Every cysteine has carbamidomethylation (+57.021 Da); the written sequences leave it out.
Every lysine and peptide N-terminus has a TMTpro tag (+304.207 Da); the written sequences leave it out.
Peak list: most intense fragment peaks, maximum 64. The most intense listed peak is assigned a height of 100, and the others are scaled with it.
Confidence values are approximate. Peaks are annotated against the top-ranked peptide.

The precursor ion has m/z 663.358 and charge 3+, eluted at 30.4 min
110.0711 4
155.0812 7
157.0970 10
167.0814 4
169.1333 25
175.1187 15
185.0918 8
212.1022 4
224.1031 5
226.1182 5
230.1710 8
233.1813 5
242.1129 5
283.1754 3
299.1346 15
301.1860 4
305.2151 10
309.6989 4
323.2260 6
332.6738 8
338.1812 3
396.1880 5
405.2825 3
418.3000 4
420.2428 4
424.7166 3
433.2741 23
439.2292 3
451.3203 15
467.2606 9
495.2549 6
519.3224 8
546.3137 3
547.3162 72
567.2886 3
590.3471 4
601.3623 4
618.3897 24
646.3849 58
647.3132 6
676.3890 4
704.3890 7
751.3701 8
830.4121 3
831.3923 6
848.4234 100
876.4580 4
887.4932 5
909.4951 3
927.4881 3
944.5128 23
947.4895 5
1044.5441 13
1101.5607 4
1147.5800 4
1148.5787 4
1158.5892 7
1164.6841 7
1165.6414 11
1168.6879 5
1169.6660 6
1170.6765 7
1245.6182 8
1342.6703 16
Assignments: 155.0812 -> internal GP, 157.0970 -> internal PS-CO, 167.0814 -> internal PS-H2O, 175.1187 -> y1, 185.0918 -> internal PS, 212.1022 -> internal GGP, 224.1031 -> internal PSG-H2O, 226.1182 -> internal PQ, 242.1129 -> internal PSG, 299.1346 -> internal PSGG, 305.2151 -> intact tag, 332.6738 -> y5(2+), 338.1812 -> y2, 396.1880 -> internal PSGGP, 405.2825 -> a1, 424.7166 -> y7(2+), 433.2741 -> b1, 439.2292 -> y3, 495.2549 -> internal PSGGPV, 519.3224 -> a2, 547.3162 -> b2, 567.2886 -> y4, 618.3897 -> a3, 646.3849 -> b3, 647.3132 -> y5-NH3, 751.3701 -> y6, 830.4121 -> y7-H2O, 831.3923 -> y7-NH3, 848.4234 -> y7, 887.4932 -> b6, 927.4881 -> b7-NH3, 944.5128 -> b7, 947.4895 -> y8, 1044.5441 -> y9, 1101.5607 -> y10, 1158.5892 -> y11, 1245.6182 -> y12, 1342.6703 -> y13
Top candidate: QNVPSGGPVPSPQTYR (99%)
Modifications: only the fixed ones; Formula: C81[13C]7H139N23[15N]2O27; Explained intensity: 76%; Bonds covered: 15 of 15; Source protein: Protein PRRC2B (PRRC2B, Q5JSZ5); Protein positions: 2143-2158; Organism: Homo sapiens; Residues whose order the peaks leave open: none

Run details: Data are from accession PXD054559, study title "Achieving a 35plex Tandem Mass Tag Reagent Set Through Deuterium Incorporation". In terms of species, the sample is from Homo sapiens. Sample details: material: cells. Enzymatic digestion was performed using trypsin. Ion dissociation was performed by HCD.